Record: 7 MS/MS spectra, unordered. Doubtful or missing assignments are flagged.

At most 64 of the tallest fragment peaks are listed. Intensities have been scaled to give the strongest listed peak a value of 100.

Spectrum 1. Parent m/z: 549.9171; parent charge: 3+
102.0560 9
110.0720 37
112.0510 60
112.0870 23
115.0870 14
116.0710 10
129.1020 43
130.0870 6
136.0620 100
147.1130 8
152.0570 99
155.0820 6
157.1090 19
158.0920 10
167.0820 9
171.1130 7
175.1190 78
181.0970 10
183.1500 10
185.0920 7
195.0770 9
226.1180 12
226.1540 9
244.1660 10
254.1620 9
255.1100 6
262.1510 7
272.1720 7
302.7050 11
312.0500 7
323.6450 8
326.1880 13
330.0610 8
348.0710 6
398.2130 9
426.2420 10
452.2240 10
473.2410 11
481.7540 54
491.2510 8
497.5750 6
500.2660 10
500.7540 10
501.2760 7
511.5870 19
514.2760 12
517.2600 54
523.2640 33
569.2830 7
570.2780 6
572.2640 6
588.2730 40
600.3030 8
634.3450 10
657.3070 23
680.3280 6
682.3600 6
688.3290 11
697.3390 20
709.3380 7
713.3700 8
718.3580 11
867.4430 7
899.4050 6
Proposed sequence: RPSGPRPMT[Phospho]PSNDR
Certainty: high
Other candidates: nothing close
What each peak is: y1 (175.1190), y5 (588.2730), b2 (254.1620), b4 (398.2130), b6(2+) (326.1880), y1-H2O (157.1090), y1-NH3 (158.0920), y8-H3PO4 (899.4050), y13-H3PO4(2+) (697.3390), b6-NH3 (634.3450), b9-H3PO4(2+) (481.7540), b13-H3PO4(2+) (688.3290), p-H3PO4(3+) (517.2600), immonium R-NH3 (112.0870)

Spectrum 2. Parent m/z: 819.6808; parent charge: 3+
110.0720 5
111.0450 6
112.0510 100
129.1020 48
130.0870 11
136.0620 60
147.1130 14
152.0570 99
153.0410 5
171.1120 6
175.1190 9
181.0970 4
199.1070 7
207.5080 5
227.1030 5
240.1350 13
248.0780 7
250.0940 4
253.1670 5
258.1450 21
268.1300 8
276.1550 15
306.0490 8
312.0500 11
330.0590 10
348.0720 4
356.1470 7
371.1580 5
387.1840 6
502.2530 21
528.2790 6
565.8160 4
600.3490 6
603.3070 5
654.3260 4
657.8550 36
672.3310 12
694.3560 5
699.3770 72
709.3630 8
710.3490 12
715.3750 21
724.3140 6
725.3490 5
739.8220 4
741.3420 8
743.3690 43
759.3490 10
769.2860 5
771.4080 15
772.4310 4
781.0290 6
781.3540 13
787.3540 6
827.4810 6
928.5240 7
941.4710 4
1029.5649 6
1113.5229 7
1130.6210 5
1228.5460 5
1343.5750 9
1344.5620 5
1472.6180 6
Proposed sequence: LREEGSAPTGDDDEKS[Phospho]STPEEK
Certainty: low
Other candidates: LREEGSAPTGDDDEKSS[Phospho]TPEEK - very low; LREEGSAPTGDDDEKSST[Phospho]PEEK - very low
What each peak is, assuming the first: y1 (147.1130), y2 (276.1550), y4 (502.2530), b4 (528.2790), b6 (672.3310), b7 (743.3690), b9 (941.4710), b11 (1113.5229), b12 (1228.5460), b13 (1343.5750), b14 (1472.6180), y1-H2O (129.1020), y1-NH3 (130.0870), y2-H2O (258.1450), y3-H2O (387.1840), y7-H3PO4 (759.3490), b2-NH3 (253.1670), b6-H2O (654.3260), a7 (715.3750), PEE internal (356.1470), PTGD internal (371.1580)

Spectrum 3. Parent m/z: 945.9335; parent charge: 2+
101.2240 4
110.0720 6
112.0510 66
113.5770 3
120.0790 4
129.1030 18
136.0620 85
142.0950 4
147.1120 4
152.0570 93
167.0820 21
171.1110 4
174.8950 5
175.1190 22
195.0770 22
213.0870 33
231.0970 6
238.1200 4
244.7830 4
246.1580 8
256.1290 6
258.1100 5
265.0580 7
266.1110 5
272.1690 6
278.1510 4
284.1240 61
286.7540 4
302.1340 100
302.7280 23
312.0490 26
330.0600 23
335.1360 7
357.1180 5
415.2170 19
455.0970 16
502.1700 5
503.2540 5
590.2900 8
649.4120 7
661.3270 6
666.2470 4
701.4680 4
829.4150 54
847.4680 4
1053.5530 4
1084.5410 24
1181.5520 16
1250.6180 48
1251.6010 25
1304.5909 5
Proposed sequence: [Acetyl]-STAIQPS[Phospho]PSAPAASGAEAR
Certainty: very high
Other candidates: nothing close
What each peak is: y1 (175.1190), y2 (246.1580), y5 (503.2540), y6 (590.2900), y7 (661.3270), y9 (829.4150), y12 (1084.5410), b2 (231.0970), b3 (302.1340), b4 (415.2170), y14-H3PO4 (1250.6180), b2-H2O (213.0870), b3-H2O (284.1240), PSA-H2O internal (238.1200), PSA internal (256.1290), GAE internal (258.1100), PS[Phospho] internal (265.0580)

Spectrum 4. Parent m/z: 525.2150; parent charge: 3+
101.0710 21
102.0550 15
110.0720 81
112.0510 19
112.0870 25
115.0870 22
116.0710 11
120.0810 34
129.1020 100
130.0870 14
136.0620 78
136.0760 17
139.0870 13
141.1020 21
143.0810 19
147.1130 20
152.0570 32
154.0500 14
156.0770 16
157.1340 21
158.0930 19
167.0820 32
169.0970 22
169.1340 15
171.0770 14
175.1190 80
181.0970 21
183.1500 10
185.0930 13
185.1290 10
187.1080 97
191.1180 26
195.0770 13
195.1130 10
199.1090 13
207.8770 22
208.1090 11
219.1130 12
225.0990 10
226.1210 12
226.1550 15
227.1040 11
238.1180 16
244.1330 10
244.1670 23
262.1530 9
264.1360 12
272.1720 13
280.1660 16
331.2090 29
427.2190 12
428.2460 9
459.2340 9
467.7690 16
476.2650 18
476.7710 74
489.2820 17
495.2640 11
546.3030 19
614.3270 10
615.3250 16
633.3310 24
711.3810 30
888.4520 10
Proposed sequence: SM[Oxidation]SEHSS[Phospho]VSGGGLSR
Certainty: very low
Other candidates: S[Phospho]M[Oxidation]SEHSSVSGGGLSR - very low; SM[Oxidation]SEHS[Phospho]SVSGGGLSR - very low; SM[Oxidation]S[Phospho]EHSSVSGGGLSR - very low
What each peak is, assuming the first: y1 (175.1190), y2 (262.1530), y5 (489.2820), y6 (546.3030), y7 (633.3310), y1-NH3 (158.0930), y7-H2O (615.3250), y10-H3PO4 (888.4520), b2-CH4SO (171.0770), immonium E (102.0550), immonium H (110.0720), immonium R-NH3 (112.0870)

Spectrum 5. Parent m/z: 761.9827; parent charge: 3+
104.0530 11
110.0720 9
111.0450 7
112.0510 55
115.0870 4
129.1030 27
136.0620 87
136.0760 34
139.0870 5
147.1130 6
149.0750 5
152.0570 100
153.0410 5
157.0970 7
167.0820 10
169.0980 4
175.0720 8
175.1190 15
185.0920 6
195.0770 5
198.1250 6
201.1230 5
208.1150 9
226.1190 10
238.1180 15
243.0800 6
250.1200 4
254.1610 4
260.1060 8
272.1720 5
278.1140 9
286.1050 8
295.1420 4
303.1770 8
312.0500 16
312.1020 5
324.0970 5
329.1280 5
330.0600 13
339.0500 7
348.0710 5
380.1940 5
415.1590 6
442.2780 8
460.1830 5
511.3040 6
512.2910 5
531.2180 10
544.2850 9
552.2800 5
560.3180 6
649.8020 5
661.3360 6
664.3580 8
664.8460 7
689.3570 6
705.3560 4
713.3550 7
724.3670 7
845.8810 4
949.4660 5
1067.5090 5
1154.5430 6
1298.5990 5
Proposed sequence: MQS[Phospho]PAGNGYGSSGSYAEKEQR
Certainty: high
Other candidates: nothing close
What each peak is: y1 (175.1190), y2 (303.1770), y4 (560.3180), y5 (689.3570), y9 (1067.5090), y10 (1154.5430), y12 (1298.5990), y12(2+) (649.8020), b2 (260.1060), b2-NH3 (243.0800), b3-H3PO4 (329.1280), immonium M (104.0530), immonium Y (136.0760)

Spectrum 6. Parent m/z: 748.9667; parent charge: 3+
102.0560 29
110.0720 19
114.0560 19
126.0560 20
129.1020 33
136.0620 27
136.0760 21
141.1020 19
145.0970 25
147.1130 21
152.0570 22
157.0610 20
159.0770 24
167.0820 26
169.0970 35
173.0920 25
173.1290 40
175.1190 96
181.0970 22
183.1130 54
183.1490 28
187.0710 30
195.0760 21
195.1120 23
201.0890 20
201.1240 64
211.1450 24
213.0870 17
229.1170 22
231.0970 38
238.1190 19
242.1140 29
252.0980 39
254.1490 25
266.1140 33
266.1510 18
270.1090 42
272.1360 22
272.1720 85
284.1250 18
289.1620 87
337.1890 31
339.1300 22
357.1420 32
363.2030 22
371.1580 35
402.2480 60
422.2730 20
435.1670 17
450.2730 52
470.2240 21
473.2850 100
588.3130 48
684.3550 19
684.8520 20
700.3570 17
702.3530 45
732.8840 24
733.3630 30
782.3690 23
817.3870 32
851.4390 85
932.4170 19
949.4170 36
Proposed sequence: LSATEVEGEDS[Phospho]DDDNDALNR
Certainty: low
Other candidates: LS[Phospho]ATEVEGEDSDDDNDALNR - very low; LSAT[Phospho]EVEGEDSDDDNDALNR - very low
What each peak is, assuming the first: y1 (175.1190), y2 (289.1620), y3 (402.2480), y4 (473.2850), y5 (588.3130), y6 (702.3530), y7 (817.3870), y8 (932.4170), b2 (201.1240), y2-NH3 (272.1360), y6-H2O (684.3550), b2-H2O (183.1130), b3-H2O (254.1490), a2 (173.1290), immonium E (102.0560)

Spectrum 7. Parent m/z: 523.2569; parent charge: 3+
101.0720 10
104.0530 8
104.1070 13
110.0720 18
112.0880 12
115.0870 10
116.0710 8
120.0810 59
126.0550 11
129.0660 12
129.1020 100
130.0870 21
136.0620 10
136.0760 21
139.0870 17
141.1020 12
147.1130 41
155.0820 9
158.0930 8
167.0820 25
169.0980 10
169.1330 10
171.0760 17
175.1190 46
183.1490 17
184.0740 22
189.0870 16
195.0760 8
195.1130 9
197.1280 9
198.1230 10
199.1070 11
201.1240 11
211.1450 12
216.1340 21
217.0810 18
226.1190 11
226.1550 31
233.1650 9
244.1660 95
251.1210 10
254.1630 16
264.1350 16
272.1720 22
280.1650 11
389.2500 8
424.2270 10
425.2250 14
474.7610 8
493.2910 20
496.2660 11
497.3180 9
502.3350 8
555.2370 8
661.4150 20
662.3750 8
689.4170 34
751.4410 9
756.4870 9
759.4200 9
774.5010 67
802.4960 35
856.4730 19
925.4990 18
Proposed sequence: TDLSKS[Phospho]PPC[Carbamidomethyl]LTIR
Certainty: moderate
Other candidates: TDLS[Phospho]KSPPC[Carbamidomethyl]LTIR - very low
What each peak is, assuming the first: y1 (175.1190), y3 (389.2500), y4 (502.3350), y5 (662.3750), y6 (759.4200), y7 (856.4730), b2 (217.0810), y1-NH3 (158.0930), y8-H3PO4 (925.4990), a2 (189.0870), immonium R-NH3 (112.0880)

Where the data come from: The sample was sourced from Neurospora crassa. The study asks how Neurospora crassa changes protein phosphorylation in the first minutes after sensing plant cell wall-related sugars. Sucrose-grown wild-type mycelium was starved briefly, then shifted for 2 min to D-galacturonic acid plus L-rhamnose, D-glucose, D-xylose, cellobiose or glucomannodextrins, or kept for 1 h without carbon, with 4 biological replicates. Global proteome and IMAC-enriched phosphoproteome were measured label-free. Proteolysis: trypsin. These spectra were measured on Q Exactive.